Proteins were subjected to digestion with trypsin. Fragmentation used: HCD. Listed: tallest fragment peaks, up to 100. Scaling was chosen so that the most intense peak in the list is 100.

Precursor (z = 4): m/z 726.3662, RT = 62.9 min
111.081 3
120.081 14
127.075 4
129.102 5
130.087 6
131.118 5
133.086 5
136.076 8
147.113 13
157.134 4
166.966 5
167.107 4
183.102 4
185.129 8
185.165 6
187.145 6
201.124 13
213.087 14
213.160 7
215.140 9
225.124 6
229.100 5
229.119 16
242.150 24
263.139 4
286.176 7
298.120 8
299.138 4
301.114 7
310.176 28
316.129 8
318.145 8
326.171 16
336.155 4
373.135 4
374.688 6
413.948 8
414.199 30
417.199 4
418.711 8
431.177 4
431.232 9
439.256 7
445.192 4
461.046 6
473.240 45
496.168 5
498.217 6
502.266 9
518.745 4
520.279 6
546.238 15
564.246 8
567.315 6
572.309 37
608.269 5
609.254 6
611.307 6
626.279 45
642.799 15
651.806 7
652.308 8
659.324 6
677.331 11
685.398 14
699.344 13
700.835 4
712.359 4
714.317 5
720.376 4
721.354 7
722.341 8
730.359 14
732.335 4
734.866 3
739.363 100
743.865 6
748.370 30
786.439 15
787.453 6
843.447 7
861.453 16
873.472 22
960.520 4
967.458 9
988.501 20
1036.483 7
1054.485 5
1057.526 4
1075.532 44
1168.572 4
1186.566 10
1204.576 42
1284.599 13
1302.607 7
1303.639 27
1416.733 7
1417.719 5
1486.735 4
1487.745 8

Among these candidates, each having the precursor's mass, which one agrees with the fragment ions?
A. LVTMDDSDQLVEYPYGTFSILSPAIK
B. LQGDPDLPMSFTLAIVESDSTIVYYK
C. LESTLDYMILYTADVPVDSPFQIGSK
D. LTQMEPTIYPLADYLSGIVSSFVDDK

B
Tally of matched b and y ions: 3 for A, 20 for B, 2 for C and 2 for D.

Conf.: firm
Ions assigned: 120.081 -> imm. F | 129.102 -> y1-H2O | 130.087 -> y1-NH3 | 136.076 -> imm. Y | 147.113 -> y1 | 157.134 -> int. LA-CO | 185.129 -> int. LA | 185.165 -> int. IV-CO | 187.145 -> int. TL-CO | 201.124 -> int. DL-CO | 213.087 -> int. DP | 213.160 -> int. IV | 215.140 -> int. TL | 225.124 -> b2-NH3 | 229.100 -> int. PM | 229.119 -> int. DL | 242.150 -> b2 | 263.139 -> int. VY | 286.176 -> int. TLA | 301.114 -> int. QGD | 310.176 -> y2 | 318.145 -> int. SFT-H2O | 326.171 -> int. PDL | 336.155 -> int. SFT | 414.199 -> b4 | 417.199 -> int. DSTI | 431.177 -> int. VESD | 473.240 -> y3 | 564.246 -> int. PMSFT | 572.309 -> y4 | 608.269 -> b6-H2O | 609.254 -> b6-NH3 | 626.279 -> b6 | 677.331 -> int. PMSFTL | 685.398 -> y5 | 721.354 -> b7-H2O | 722.341 -> b7-NH3 | 739.363 -> b7 | 786.439 -> y6 | 873.472 -> y7 | 967.458 -> b9 | 988.501 -> y8 | 1036.483 -> b10-H2O | 1054.485 -> b10 | 1057.526 -> y9-H2O | 1075.532 -> y9 | 1186.566 -> y10-H2O | 1204.576 -> y10 | 1284.599 -> b12-H2O | 1302.607 -> b12 | 1303.639 -> y11 | 1416.733 -> y12 | 1486.735 -> b14